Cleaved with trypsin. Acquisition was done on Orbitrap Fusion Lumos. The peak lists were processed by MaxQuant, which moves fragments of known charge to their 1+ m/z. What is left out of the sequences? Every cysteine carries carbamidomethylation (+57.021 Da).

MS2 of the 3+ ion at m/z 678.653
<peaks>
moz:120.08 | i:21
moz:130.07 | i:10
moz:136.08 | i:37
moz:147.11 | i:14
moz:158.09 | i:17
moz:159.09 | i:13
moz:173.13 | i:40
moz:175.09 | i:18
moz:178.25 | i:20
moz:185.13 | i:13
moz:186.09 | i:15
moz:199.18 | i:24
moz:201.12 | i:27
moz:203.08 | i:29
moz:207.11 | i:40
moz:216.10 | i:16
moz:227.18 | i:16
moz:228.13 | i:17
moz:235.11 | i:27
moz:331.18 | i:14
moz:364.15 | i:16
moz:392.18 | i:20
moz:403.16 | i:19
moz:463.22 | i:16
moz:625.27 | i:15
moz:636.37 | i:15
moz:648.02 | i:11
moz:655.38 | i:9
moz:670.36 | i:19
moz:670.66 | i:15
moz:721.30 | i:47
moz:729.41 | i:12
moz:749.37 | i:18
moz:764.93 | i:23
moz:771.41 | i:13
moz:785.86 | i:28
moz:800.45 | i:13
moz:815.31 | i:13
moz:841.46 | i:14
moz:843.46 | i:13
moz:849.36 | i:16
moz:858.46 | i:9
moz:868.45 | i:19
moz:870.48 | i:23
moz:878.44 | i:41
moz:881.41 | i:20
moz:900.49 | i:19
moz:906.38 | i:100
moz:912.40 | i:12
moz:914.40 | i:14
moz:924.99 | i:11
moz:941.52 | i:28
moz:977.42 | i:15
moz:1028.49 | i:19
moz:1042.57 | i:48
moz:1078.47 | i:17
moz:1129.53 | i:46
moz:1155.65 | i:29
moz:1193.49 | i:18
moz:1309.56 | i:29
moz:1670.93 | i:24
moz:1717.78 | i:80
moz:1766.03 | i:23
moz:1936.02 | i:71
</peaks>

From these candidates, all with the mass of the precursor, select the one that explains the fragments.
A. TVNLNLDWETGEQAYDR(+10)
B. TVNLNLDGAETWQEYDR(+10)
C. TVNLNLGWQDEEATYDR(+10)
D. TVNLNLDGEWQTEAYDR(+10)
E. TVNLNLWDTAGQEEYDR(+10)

E fits best. b and y ion matches: 5 for A, 5 for B, 4 for C, 5 for D and 11 for E.

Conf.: 0.99
Peaks accounted for: Imm-Y 136.08, Imm-W 159.09, a(2) 173.13, y(1) 185.13, b(2) 201.12, int WDT 403.16, y(3) 463.22, b(6) 655.38, y(5) 721.30, b(7) 841.46, y(6) 849.36, y(7) 906.38, y(8) 977.42, y(9) 1078.47, y(10) 1193.49, b(15)-NH3 1717.78